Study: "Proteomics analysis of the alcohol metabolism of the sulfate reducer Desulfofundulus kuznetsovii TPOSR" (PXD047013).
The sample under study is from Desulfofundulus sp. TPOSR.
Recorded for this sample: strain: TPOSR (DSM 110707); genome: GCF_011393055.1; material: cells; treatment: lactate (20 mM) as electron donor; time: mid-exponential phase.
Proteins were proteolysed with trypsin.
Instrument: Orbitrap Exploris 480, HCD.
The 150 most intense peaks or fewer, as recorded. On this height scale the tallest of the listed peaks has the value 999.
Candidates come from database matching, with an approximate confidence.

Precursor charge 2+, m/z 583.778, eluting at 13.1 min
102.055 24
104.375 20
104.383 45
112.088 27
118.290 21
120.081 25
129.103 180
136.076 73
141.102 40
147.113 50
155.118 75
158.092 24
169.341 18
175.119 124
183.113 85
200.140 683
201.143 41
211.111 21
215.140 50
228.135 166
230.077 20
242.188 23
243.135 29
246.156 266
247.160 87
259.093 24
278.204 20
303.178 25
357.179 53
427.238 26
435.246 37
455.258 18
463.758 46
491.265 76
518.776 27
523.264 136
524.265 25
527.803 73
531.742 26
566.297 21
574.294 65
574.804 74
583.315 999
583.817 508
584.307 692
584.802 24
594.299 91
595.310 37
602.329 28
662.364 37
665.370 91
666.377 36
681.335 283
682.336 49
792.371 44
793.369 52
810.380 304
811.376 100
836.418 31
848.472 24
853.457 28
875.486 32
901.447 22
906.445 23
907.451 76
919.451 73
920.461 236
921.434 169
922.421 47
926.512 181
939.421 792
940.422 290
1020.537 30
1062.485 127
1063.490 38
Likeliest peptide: NIEESAGYQR
Conf.: near certain
Other contenders: none
PTMs: none | Theoretical neutral mass: 1165.5364 Da | Intensity explained: 41% | Bond coverage: 7 of 9 | Cleavage: one end was not made by the enzyme
Labelled peaks: 102.055 [immonium E], 112.088 [immonium R-NH3], 136.076 [immonium Y], 158.092 [y1-NH3], 175.119 [y1], 200.140 [a2], 201.143 [a2 iso1], 211.111 [b2-NH3], 215.140 [internal-IE-CO], 228.135 [b2], 243.135 [internal-IE], 259.093 [internal-EE], 303.178 [y2], 357.179 [b3], 523.264 [y4], 524.265 [y4 iso1], 594.299 [y5], 681.335 [y6], 682.336 [y6 iso1], 792.371 [y7-H2O], 810.380 [y7], 811.376 [y7 iso1], 939.421 [y8], 940.422 [y8 iso1]